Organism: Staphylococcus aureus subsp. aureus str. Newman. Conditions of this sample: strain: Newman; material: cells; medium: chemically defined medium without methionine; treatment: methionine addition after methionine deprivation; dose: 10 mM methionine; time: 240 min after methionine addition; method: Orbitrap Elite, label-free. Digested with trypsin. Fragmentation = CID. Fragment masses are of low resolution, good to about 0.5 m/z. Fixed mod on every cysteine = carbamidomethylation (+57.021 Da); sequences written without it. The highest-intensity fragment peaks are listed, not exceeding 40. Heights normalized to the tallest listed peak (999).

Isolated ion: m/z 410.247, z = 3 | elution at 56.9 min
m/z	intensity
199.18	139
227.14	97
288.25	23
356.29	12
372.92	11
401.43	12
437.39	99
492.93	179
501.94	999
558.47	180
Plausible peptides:
#1 LLEGAKDTLIR | 0.99
Elemental formula: C54H97N15O17
Explained intensity: 99%
Backbone bonds with an ion: 5 of 10
Protein's organism: Staphylococcus aureus
Precursor neutral mass: 1227.719 Da
Matched peaks: 199.18 is a2, 227.14 is b2, 288.25 is y2, 356.29 is b3, 401.43 is y3, 437.39 is y8 2+, 492.93 is y9-H2O 2+, 501.94 is y9 2+, 558.47 is y10 2+